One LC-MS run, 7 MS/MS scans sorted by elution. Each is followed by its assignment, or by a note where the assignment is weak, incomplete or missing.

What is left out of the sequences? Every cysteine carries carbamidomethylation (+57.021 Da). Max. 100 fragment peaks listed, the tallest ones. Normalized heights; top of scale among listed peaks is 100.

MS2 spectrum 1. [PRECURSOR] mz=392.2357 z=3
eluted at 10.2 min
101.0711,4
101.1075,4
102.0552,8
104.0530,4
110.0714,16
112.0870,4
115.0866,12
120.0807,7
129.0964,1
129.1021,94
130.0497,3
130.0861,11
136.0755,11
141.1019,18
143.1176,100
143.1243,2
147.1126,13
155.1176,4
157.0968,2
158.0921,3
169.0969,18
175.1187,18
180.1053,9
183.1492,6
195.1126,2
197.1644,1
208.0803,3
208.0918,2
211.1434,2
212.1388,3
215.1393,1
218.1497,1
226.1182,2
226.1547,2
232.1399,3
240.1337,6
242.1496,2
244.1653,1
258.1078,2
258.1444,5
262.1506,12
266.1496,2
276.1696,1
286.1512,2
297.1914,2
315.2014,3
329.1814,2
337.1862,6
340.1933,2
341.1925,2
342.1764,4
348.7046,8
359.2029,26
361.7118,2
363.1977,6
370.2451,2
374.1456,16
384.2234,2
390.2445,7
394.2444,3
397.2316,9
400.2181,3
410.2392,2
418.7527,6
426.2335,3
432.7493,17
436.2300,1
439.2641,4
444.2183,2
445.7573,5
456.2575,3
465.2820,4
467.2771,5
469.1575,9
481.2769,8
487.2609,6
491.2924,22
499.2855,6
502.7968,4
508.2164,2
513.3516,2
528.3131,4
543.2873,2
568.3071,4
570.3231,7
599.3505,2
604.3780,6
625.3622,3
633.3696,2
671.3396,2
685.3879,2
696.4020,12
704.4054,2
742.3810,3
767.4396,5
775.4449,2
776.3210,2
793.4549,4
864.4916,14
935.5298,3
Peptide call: KLQEALTSRK isolated at M+1 (75%)
Labelled peaks:
y1	147.11
y3	390.24
y4	491.29
y5	604.38
b3	370.25
b4	499.29
b5	570.32
y1-H2O	129.10
y1-NH3	130.09
b4-H2O	481.28
a1	101.11
immonium Q	101.07
immonium E	102.06
immonium R-NH3	112.09

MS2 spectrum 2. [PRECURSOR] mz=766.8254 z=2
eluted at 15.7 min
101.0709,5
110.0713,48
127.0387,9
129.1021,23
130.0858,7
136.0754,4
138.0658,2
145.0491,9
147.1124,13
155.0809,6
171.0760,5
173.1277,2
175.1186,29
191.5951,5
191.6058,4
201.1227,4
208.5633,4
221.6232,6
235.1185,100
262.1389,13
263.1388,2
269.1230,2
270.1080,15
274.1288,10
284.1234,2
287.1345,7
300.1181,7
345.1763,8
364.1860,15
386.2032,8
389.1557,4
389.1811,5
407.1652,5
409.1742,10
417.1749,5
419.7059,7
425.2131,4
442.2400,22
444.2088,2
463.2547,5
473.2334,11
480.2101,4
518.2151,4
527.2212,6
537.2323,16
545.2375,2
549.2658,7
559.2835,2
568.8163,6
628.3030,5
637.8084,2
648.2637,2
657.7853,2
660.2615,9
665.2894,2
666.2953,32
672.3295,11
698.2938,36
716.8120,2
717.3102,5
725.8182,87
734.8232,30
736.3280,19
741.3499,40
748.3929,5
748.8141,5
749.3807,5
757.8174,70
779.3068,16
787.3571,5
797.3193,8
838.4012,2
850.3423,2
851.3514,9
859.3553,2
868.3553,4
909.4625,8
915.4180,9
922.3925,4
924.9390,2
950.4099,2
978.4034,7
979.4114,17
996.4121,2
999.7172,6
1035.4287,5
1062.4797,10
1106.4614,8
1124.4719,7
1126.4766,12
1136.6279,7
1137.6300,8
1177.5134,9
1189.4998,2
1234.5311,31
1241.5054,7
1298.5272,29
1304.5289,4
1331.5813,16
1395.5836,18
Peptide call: HPGDFGADAQGAM(ox)N(deam)K (99%)
Modifications: oxidation on M13 and deamidation on N14
Formula: C63H93N19O24S
Intensity explained: 65%
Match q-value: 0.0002
Labelled peaks:
y1	147.11
y2	262.14
y3	409.17
y4	480.21
y5	537.23
y6	665.29
y7	736.33
y8	851.35
y9	922.39
y10	979.41
y11	1126.48
y12	1241.51
y13	1298.53
y14	1395.58
y14 2+	698.29
b2	235.12
b4	407.17
b8	797.32
b9	868.36
b10	996.41
b11 2+	527.22
b12	1124.47
y1-H2O	129.10
y1-NH3	130.09
y3-CH4SO	345.18
y5-CH4SO	473.23
y6-NH3	648.26
y7-CH4SO	672.33
y8-CH4SO	787.36
y8-H2O 2+	417.17
y10-CH4SO	915.42
y11-CH4SO	1062.48
y12-CH4SO	1177.51
y13-CH4SO	1234.53
y14-CH4SO	1331.58
y14-CH4SO 2+	666.30
b3-H2O	274.13
b4-H2O	389.16
b8-H2O	779.31
b9-H2O	850.34
b10-H2O	978.40
b11-H2O	1035.43
b11-H2O 2+	518.22
b12-H2O	1106.46
p-CH4SO 2+	734.82
p-H2O 2+	757.82
int PG	155.08
int PGD	270.11
int PGDFGA	545.24
immonium Q	101.07
immonium H	110.07

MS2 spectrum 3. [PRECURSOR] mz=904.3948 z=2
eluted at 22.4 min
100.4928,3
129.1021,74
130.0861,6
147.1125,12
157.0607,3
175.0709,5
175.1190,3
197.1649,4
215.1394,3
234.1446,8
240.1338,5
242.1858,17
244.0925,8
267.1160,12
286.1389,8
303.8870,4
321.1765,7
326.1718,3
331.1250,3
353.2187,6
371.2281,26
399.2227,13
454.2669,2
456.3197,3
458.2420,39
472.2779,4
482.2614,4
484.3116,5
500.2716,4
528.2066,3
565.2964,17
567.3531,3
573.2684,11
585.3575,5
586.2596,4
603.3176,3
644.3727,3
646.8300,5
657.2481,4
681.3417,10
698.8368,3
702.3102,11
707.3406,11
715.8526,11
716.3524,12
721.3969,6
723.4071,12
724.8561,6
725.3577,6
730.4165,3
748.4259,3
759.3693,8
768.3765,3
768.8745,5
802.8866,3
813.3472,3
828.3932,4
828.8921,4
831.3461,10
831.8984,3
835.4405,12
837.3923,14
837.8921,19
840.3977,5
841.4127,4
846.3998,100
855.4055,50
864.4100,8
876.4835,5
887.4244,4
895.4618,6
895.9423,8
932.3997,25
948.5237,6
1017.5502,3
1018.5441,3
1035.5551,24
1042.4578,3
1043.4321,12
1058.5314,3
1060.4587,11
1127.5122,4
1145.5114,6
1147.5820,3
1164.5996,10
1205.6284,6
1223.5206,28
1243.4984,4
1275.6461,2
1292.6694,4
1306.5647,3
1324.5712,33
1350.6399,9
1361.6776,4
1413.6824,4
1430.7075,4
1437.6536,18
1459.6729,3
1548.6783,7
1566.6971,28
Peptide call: SSSSS(ph)QESLNRPFSSK (95%)
Modifications: phosphorylation on S5
Formula: C70H115N22O32P
Intensity explained: 31%
Labelled peaks:
y1	147.11
y2	234.14
y3	321.18
y5	565.30
y6	721.40
y7	835.44
y8	948.52
y9	1035.56
y10	1164.60
y11 2+	646.83
b2	175.07
b11	1243.50
b15 2+	831.35
y1-H2O	129.10
y1-NH3	130.09
y9-H2O	1017.55
y10-NH3	1147.58
y12-H3PO4	1361.68
y12-H3PO4 2+	681.34
y13-H3PO4 2+	724.86
y14-H3PO4 2+	768.38
b2-H2O	157.06
b3-H2O	244.09
b4-H2O	331.13
b11-H3PO4	1145.51
p-H3PO4 2+	855.41
y13-H3PO4 2+ 13C	725.36

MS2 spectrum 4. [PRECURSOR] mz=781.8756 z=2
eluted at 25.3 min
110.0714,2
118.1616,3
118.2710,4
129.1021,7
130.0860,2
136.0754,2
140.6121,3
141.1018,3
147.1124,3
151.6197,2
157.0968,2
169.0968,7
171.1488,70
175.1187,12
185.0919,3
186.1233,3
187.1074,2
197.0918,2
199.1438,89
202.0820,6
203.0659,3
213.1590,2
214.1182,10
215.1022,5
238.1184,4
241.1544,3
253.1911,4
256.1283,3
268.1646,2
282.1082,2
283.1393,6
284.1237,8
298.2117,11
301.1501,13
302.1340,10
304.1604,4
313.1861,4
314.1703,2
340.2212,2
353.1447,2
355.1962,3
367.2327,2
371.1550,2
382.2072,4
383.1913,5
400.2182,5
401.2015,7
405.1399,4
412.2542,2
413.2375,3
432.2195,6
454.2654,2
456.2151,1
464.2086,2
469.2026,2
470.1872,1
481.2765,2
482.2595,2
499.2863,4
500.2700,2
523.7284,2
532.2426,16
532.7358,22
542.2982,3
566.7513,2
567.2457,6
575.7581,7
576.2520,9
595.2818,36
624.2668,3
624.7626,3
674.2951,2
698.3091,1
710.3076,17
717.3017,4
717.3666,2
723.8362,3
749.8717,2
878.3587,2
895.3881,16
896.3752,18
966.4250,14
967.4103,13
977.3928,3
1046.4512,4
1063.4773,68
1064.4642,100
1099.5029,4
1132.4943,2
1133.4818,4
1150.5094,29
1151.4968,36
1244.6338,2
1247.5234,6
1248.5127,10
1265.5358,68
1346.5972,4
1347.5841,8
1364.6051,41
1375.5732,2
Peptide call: VVVN(deam)SPANADYQER (55%); or VVVNSPAN(deam)ADYQER (35%)
These differ only in where the modification sits.
Labelled peaks (first sequence):
y1	175.12
y2	304.16
y3	432.22
y4	595.28
y5	710.31
y7	895.39
y8	966.43
y9	1063.48
y9 2+	532.24
y10	1150.51
y10 2+	575.76
y11	1265.54
y12	1364.61
b2	199.14
b3	298.21
b4	413.24
b5	500.27
y7-NH3	878.36
y9-NH3	1046.45
y9-NH3 2+	523.73
y10-H2O	1132.49
y10-NH3	1133.48
y10-H2O 2+	566.75
y10-NH3 2+	567.25
y11-H2O	1247.52
y11-NH3	1248.51
y11-H2O 2+	624.27
y11-NH3 2+	624.76
y12-H2O	1346.60
y12-NH3	1347.58
y12-NH3 2+	674.30
b5-H2O	482.26
a2	171.15
int PA-CO	141.10
int SP-CO	157.10
int PA	169.10
int SP	185.09
int VN(deam)-CO	187.11
int N(deam)S	203.07
int VN(deam)	215.10
int SPA-H2O	238.12
int SPA	256.13
int PAN	283.14
int VN(deam)S-H2O	284.12
int VN(deam)S	302.13
int VVN(deam)	314.17
int N(deam)SPA	371.16
int VVN(deam)S	401.20
int PANAD	469.20
immonium Y	136.08

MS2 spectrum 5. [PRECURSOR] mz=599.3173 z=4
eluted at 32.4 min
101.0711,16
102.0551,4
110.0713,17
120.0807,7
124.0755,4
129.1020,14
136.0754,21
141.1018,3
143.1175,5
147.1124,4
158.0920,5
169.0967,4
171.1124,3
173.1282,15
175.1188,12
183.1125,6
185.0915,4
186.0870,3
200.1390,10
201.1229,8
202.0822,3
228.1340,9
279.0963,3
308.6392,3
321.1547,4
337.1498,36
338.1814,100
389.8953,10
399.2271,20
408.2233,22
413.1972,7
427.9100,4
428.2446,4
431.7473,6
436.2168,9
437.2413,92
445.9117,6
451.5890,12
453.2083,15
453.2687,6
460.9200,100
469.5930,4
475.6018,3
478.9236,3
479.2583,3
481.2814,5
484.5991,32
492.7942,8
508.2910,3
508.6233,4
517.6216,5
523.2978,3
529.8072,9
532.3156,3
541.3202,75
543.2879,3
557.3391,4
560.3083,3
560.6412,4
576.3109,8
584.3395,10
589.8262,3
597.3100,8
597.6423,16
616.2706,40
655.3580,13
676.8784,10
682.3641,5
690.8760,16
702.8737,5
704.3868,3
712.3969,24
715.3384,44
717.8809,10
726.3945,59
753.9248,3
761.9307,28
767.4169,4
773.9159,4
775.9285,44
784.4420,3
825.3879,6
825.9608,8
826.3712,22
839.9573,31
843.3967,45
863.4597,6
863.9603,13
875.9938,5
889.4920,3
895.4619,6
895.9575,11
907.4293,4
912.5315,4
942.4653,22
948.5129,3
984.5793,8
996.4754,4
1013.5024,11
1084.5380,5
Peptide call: TRVVSYRVPHNAAVQVYDYR isolated at M+1 (98%)
Modifications: none
Formula: C107H165N33O30
Intensity explained: 65%
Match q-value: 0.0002
Labelled peaks:
y1	175.12
y2	338.18
y3	453.21
y4	616.27
y4 2+	308.64
y5	715.34
y6	843.40
y7	942.47
y8	1013.50
y9	1084.54
b7 2+	431.75
b8 2+	481.28
b9 2+	529.81
b10 3+	399.23
b11 2+	655.36
b11 3+	437.24
b12 2+	690.88
b12 3+	460.92
b13 2+	726.39
b13 3+	484.60
b14 2+	775.93
b14 3+	517.62
b15 2+	839.96
b15 3+	560.31
b16 2+	889.49
y1-NH3	158.09
y2-NH3	321.15
y6-H2O	825.39
y6-NH3	826.37
y6-H2O 2+	413.20
y8-NH3	996.48
b10-NH3 2+	589.83
b12-NH3 2+	682.36
b13-NH3 2+	717.88
b14-NH3 2+	767.42
int AV-CO	143.12
int AV	171.11
int NA	186.09
int VQ-CO	200.14
int VQ	228.13
int YD	279.10
immonium Q	101.07
immonium H	110.07
immonium Y	136.08
b15 3+ 13C	560.64

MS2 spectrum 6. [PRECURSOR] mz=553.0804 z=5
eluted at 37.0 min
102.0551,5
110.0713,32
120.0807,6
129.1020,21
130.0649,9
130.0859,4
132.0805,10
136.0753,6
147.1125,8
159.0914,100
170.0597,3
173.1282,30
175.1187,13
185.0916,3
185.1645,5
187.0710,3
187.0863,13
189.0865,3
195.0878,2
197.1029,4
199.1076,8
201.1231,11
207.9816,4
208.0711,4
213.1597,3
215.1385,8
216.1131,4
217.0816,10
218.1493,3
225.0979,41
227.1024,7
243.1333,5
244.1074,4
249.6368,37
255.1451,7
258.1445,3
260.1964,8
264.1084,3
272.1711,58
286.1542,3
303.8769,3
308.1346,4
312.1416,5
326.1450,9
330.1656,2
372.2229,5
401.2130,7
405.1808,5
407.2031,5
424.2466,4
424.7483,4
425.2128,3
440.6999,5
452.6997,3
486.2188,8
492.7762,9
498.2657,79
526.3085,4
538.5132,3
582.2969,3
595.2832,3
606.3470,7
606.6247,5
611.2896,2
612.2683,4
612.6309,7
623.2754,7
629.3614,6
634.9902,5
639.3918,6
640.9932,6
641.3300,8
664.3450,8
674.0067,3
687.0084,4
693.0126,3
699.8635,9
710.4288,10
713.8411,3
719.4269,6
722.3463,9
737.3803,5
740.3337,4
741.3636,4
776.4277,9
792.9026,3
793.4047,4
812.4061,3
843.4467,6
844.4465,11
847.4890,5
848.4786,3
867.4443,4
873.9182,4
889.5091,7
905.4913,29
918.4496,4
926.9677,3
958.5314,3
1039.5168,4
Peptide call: SHTVWEKENVKLHCSIAGWPEPR isolated at M+1 (99%)
Modifications: only the fixed ones
Formula: C123H186N36O35S
Intensity explained: 55%
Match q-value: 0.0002
Labelled peaks:
y1	175.12
y2	272.17
y3	401.21
y4	498.27
y4 2+	249.64
y6	741.36
y7	812.41
b2	225.10
b3	326.15
b4	425.21
b5	611.29
b6	740.33
b15 2+	918.45
b15 3+	612.63
b17 3+	674.01
b18 3+	693.01
y2-NH3	255.15
b3-H2O	308.13
b4-H2O	407.20
a2	197.10
int TV-CO	173.13
int PE-CO	199.11
int TV	201.12
int GW-CO	216.11
int PE	227.10
int GW	244.11
int EK	258.14
int VW	286.15
immonium E	102.06
immonium H	110.07
immonium W	159.09

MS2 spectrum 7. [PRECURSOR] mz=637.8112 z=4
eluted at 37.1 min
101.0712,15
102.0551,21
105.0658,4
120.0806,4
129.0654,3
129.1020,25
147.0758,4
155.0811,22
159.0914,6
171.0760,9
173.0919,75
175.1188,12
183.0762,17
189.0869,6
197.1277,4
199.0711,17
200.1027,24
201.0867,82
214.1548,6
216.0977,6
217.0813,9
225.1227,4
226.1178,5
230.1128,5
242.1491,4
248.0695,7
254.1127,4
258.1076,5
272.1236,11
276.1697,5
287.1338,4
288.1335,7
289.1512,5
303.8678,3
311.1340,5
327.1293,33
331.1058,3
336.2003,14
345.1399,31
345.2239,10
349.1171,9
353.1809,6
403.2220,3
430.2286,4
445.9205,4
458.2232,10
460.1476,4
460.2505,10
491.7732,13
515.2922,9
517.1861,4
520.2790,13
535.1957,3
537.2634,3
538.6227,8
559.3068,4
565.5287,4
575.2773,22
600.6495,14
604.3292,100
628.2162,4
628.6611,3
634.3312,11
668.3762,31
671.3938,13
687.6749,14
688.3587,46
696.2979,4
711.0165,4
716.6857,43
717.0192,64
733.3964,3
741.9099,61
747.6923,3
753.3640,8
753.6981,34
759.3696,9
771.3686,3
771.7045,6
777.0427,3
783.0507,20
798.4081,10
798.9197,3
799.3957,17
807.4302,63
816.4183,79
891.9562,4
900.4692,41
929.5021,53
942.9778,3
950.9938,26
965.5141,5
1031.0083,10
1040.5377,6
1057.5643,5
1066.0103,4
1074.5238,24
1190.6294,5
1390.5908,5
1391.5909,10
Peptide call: AEAQSCTWMFKPQPVDRPVGSR isolated at M+1 (99%)
Modifications: only the fixed ones
Formula: C110H171N33O33S2
Intensity explained: 61%
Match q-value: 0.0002
Labelled peaks:
y1	175.12
y5	515.29
y6	671.39
y6 2+	336.20
y9 2+	491.77
y11 2+	604.33
y11 3+	403.22
y12 2+	668.38
y12 3+	445.92
y13 2+	741.91
y14 2+	807.43
y14 3+	538.62
y15 2+	900.47
y15 3+	600.65
y16 2+	950.99
y16 3+	634.33
y17 2+	1031.01
y17 3+	687.67
y18 2+	1074.52
y18 3+	716.69
y19 3+	759.37
y20 3+	783.05
b2	201.09
b3	272.12
y9-NH3	965.51
y11-NH3	1190.63
y13-NH3 2+	733.40
y14-NH3 2+	798.92
y15-NH3 2+	891.96
y18-NH3 2+	1066.01
b2-H2O	183.08
b3-H2O	254.11
a2	173.09
int PV	197.13
int AQ	200.10
int QS	216.10
int PQ	226.12
int SC	248.07
int FK	276.17
int AQS	287.13
int TW	288.13
int SCT-H2O	331.11
int SCT	349.12
int SCTW	535.20
int PQPVD	537.26
immonium Q	101.07
immonium E	102.06
immonium F	120.08
immonium W	159.09
y18 3+ 13C	717.02

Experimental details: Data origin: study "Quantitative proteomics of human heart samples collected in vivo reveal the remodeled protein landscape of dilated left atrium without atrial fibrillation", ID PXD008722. Organism: Homo sapiens. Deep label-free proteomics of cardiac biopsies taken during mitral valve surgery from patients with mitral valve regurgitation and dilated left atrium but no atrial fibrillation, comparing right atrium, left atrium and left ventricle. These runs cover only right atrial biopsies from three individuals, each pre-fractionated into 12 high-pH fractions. The sample: material: right atrium biopsy; clinical group: mitral valve regurgitation; fraction: 3. The digestion used trypsin. Tandem mass spectra were obtained on Q Exactive by means of HCD fragmentation.